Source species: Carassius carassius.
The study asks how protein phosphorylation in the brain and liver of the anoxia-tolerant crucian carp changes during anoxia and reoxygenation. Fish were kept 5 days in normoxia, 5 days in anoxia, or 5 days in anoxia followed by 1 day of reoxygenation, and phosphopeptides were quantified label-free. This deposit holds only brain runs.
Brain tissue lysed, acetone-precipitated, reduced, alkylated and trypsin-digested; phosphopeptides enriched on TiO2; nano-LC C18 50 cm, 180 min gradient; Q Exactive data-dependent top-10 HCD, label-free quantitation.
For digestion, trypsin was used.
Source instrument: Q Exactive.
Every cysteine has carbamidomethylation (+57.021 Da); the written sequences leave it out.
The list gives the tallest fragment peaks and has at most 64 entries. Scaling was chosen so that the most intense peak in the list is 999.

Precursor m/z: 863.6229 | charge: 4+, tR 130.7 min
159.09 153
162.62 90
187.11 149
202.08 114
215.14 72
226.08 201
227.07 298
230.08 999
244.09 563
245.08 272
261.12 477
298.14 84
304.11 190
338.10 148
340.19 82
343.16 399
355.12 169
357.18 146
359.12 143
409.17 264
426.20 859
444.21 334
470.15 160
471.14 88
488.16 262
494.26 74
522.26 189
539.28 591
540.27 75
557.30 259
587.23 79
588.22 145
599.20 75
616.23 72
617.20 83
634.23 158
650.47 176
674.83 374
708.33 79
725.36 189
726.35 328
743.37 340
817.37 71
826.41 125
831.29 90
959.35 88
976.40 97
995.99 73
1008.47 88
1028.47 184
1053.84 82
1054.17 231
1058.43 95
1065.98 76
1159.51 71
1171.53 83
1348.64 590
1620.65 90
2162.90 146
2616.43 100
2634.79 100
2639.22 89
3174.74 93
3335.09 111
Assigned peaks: y2 +NQ = 261.12, y5 +EDE = 634.23, y8 +QDV = 976.40, b2 +DN = 230.08, b3 +L = 343.16, b4 +T = 444.21, b5 +L = 557.30, b6 +W = 743.37, y2-NH3 = 244.09, y4-NH3 = 488.16, y5-H2O = 616.23, y5-NH3 = 617.20, y7-NH3 = 831.29, y8-NH3 = 959.35, b4-H2O = 426.20, b5-H2O = 539.28, b6-H2O = 725.36, b6-NH3 = 726.35, b7-H2O = 826.41, b9-H2O = 1028.47, b10-H2O = 1159.51, a2 = 202.08, int(LT) = 215.14, int(ED-H2O) = 227.07, int(ED) = 245.08, int(TSD) = 304.11, int(LQD) = 357.18, int(DEN) = 359.12, Imm-W = 159.09
Best match: DNLTLWTSDMQGDGEEQNKEALQDVEDENQ (90%)
PTMs: none
Chemical formula: C140H215N39O61S
Theoretical neutral mass: 3450.4641 Da
Bonds covered: 8 of 29
Precursor neutral mass: 3450.462 Da
Residues whose order the peaks leave open: D1-N2, T7-L22, Q23-V25, E26-E28, N29-Q30